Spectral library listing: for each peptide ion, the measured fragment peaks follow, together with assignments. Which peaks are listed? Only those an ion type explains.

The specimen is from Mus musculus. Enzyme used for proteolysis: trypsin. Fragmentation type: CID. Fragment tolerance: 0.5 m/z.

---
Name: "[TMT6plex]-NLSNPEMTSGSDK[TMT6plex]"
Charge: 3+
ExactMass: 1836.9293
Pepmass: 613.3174
mz: [731.8,722.1,674.3,636.1,635.1,630.7,621.8,607.3,593.4,578.1,558.7,526.4,508.2,492.2,491.1,473.2,442.8,412.1,376.2]
intensity: [10,8,27,6,28,4,20,100,65,17,31,21,17,5,14,27,4,4,14]
assignment: ["b12²⁺","y5","b11²⁺","y4 iso1","y4","b10²⁺","b10-H2O²⁺","prec-H2O³⁺","b9-H2O²⁺","y3","b8²⁺","b3-H2O","b7²⁺","y2 iso1","y2","y2-H2O","b6²⁺","y6²⁺","y1"]
Confidence: firm, 99%

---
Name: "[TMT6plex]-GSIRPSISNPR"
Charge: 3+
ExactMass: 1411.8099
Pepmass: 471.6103
mz: [771.4,770.3,673.3,643.5,626.4,620.1,586.3,571.5,520.1,514.4,488.3,487.1,465.8,456.2,386.0,375.3,374.3,337.1,322.4]
intensity: [17,58,8,4,20,27,13,100,15,12,7,23,63,5,24,4,13,4,85]
assignment: ["y7 iso1","y7","y6","b4","b4-NH3","b10²⁺","y5","b9²⁺","y9²⁺","b8²⁺","b3 iso1","b3","prec-H2O³⁺","y4-NH3","y7²⁺ or y3","b2 iso1","b2","y6²⁺","b4²⁺"]
Confidence: firm, 99%